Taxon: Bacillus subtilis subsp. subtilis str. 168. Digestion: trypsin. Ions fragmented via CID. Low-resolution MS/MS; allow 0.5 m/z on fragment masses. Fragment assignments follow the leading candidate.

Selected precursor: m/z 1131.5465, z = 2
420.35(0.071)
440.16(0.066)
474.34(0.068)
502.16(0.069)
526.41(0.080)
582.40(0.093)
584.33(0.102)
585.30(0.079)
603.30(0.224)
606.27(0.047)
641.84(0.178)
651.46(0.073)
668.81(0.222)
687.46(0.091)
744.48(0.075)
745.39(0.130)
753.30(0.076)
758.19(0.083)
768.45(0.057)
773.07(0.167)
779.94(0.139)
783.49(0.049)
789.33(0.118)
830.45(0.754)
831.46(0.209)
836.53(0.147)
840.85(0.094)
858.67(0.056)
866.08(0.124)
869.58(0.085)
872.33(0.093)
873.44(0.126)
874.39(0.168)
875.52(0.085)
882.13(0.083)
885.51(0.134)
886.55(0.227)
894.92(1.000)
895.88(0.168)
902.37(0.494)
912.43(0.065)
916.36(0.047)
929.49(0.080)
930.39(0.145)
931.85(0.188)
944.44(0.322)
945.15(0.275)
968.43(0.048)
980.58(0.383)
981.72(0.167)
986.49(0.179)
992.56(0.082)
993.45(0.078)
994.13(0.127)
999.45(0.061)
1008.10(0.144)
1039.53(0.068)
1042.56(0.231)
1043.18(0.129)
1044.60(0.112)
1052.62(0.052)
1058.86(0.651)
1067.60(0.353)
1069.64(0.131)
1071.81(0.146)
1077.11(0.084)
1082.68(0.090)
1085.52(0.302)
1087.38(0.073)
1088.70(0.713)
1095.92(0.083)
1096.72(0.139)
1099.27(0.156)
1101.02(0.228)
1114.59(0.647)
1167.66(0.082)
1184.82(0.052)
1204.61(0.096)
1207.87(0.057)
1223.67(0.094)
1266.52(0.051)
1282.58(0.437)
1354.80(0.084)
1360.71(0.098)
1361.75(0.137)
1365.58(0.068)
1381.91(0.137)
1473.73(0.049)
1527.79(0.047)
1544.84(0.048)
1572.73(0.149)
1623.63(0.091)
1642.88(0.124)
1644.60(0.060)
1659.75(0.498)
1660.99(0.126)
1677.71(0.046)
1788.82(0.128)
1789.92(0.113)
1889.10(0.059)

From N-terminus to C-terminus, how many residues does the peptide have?
It contains 20 residues.

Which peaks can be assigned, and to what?
y4 474.34, b11^2+ 584.33, y5 603.30, b12^2+ 641.84, b14^2+ 773.07, b8 789.33, b15^2+ 830.45, a9 874.39, b9-NH3 885.51, b16^2+ 894.92, b9 902.37, y16^2+ or b17^2+ 944.44, y8 980.58, y8 iso1 981.72, b18^2+ 994.13, y18^2+ 1008.10, b10 1039.53, b11 1167.66, y10 1223.67, b12 1282.58, y11 1360.71, y12 1473.73, b14-NH3 1527.79, b14 1544.84, y13 1572.73, b15 1659.75, b16 1788.82, b16 iso1 1789.92

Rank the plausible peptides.
#1 C[Carbamidomethyl]SAGSRAVIHQDVYDEVVEK - 0.99

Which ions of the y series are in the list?
y4, y5, y8, y10, y11, y12, y13 and y18.